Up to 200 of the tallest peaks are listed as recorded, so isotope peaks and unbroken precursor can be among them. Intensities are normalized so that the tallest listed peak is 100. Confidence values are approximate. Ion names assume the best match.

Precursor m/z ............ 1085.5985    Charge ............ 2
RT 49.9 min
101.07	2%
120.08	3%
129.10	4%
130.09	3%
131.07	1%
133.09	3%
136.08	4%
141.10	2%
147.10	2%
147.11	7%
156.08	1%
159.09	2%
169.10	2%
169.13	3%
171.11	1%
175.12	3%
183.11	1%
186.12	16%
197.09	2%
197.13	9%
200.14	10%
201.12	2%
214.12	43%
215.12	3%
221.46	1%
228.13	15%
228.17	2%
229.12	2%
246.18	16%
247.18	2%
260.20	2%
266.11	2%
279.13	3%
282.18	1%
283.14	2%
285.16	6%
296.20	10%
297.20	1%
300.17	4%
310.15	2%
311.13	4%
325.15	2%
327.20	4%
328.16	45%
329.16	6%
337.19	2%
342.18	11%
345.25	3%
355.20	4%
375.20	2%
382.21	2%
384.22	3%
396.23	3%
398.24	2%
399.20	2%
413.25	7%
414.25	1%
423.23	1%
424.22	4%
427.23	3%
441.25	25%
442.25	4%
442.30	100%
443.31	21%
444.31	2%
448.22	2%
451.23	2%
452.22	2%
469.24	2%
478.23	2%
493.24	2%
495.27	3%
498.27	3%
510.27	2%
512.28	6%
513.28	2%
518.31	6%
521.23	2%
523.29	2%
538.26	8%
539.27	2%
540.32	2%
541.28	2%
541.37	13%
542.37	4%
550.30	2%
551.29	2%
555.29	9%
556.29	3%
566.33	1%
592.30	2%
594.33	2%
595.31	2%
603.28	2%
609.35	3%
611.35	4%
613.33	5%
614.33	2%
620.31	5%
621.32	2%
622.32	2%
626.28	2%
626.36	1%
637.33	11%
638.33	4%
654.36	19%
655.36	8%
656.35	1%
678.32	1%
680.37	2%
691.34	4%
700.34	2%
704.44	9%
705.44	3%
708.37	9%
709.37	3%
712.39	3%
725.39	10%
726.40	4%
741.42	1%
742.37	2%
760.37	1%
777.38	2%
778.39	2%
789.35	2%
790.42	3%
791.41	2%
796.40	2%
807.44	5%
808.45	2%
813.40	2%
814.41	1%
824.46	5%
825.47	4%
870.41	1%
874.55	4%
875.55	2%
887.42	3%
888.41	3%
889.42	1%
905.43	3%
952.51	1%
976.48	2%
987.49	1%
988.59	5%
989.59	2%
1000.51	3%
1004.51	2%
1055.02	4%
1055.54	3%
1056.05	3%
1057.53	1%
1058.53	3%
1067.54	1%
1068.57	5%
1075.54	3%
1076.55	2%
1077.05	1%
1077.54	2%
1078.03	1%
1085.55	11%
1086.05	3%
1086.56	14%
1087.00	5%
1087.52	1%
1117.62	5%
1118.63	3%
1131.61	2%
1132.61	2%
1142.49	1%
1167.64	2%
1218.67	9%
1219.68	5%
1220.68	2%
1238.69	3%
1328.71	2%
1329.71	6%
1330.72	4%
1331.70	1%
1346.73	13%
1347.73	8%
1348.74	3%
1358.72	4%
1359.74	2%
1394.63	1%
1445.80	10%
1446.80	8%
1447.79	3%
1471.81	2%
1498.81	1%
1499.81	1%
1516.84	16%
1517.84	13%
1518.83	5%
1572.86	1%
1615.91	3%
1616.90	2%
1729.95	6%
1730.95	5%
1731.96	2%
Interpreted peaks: y1 +K (147.11); y2 +V (246.18); y3 +V (345.25); y4 +P (442.30); y5 +V (541.37); y6 +Y (704.44); y9 +NGL (988.59); y10 +E (1117.62); y11 +T (1218.67); y12 +Q (1346.73); y13 +V (1445.80); y14 +A (1516.84); y15 +V (1615.91); y16 +N (1729.95); b2 +NV (214.12); b3 +N (328.16); b4 +I (441.25); b5 +N (555.29); b6 +V (654.36); b7 +A (725.39); b8 +V (824.46); y1-H2O (129.10); y1-NH3 (130.09); y2-H2O (228.17); y12-H2O (1328.71); y12-NH3 (1329.71); y14-H2O (1498.81); y14-NH3 (1499.81); b2-NH3 (197.09); b3-H2O (310.15); b3-NH3 (311.13); b4-H2O (423.23); b4-NH3 (424.22); b5-NH3 (538.26); b6-NH3 (637.33); b7-NH3 (708.37); b8-NH3 (807.44); a2 (186.12); a3 (300.17); a4 (413.25); a6 (626.36); int. VP-CO (169.13); int. VA (171.11); int. VP (197.13); int. NI-CO (200.14); int. NI (228.13); int. NVA (285.16); int. VPV (296.20); int. VNI (327.20); int. NIN (342.18); int. NVAV (384.22); int. INVA (398.24); int. NGLY (448.22); imm. Q (101.07); imm. Y (136.08); b2 M+1 (215.12); y2 M+1 (247.18); int. VPV M+1 (297.20); b3 M+1 (329.16); a4 M+1 (414.25); b4 M+1 (442.25); y4 M+1 (443.31); y4 M+2 (444.31); b5-NH3 M+1 (539.27); y5 M+1 (542.37); b5 M+1 (556.29); b6-NH3 M+1 (638.33); b6 M+1 (655.36); y6 M+1 (705.44); b7-NH3 M+1 (709.37); b7 M+1 (726.40); y9 M+1 (989.59); y10 M+1 (1118.63); y11 M+1 (1219.68); y11 M+2 (1220.68); y12-NH3 M+1 (1330.72); y12 M+1 (1347.73); y12 M+2 (1348.74); y13 M+1 (1446.80); y14 M+1 (1517.84); y14 M+2 (1518.83); y15 M+1 (1616.90); y16 M+1 (1730.95); y16 M+2 (1731.96)
Assignment: NVNINVAVQTENGLYVPVVK
P(correct): 99%
Not ruled out: -
Modified residues: none | Elemental formula: C97H160N26O30 | Calculated monoisotopic mass: 2169.1794 Da | Precursor mass error: +1.4 ppm | Intensity explained: 70% | Backbone bonds with an ion: 16 of 19 | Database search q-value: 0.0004 | Residues the ladder does not order: N1-V2, N12-L14
Likely also present: AGSM(ox)DNGDGIAVGWLGHPVFR [z=2] - y1 (175.12); y4 (518.31); y6 (712.39); y7 (825.47); y9 (1068.57); y10 (1167.64); y11 (1238.69)

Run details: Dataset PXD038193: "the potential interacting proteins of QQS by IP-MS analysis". Species of origin: Arabidopsis thaliana. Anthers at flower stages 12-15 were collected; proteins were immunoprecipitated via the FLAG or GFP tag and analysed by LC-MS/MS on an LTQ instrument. Digested with trypsin. Spectra from LTQ, fragmentation method HCD.